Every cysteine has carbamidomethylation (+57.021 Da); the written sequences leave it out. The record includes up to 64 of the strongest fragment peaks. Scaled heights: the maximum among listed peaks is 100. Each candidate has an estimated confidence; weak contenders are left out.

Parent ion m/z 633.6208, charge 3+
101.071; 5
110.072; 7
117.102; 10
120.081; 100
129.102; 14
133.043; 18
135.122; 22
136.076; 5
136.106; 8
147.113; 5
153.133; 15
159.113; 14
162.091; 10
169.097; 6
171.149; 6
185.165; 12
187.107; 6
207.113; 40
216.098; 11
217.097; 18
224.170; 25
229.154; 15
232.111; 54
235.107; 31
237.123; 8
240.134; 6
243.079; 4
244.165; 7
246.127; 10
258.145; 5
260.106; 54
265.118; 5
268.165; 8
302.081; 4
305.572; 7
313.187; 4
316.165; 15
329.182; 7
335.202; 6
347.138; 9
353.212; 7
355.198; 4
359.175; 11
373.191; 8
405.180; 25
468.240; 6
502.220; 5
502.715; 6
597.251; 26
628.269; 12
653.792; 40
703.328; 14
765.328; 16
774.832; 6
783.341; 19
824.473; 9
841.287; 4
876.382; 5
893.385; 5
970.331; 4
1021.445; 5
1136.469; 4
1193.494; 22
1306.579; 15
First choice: FSVCVLGDQQHCDEAK[+6.0201]
How sure: 0.99
PTMs: a heavy SILAC label on K16
Formula: C72[13C]6H121N23O28S2
Monoisotopic mass: 1897.8394 Da
Share of listed intensity explained: 76%
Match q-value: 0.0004
Taxon: Mus musculus
Precursor neutral mass: 1897.841 Da
Order not shown by the fragments: F1-S2
Fragment matches:
101.071,Q immonium
110.072,H immonium
120.081,F immonium
133.043,C(cam) immonium
135.122,y1-H2O
136.106,y1-NH3
153.133,y1
159.113,int SV-CO
169.097,int SV-H2O
187.107,int SV
207.113,a2
217.097,b2-H2O
224.170,y2
232.111,int VC-CO
235.107,b2
260.106,int VC
316.165,b3-H2O
335.202,y3-H2O
347.138,int SVC
353.212,y3
359.175,int VCV
373.191,int CVL
468.240,y4
502.220,y8-H2O++
502.715,y8-NH3++
597.251,y10++
628.269,y5
653.792,y11++
703.328,y12++
765.328,y6
774.832,y13-NH3++
783.341,y13++
893.385,y7
1021.445,y8
1136.469,y9
1193.494,y10
1306.579,y11

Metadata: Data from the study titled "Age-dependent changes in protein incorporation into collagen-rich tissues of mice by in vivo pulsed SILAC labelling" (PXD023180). The sample comes from Mus musculus. The sample: treatment: pulsed SILAC heavy lysine diet. Peptides were produced with trypsin as the protease. Which fragmentation method? HCD.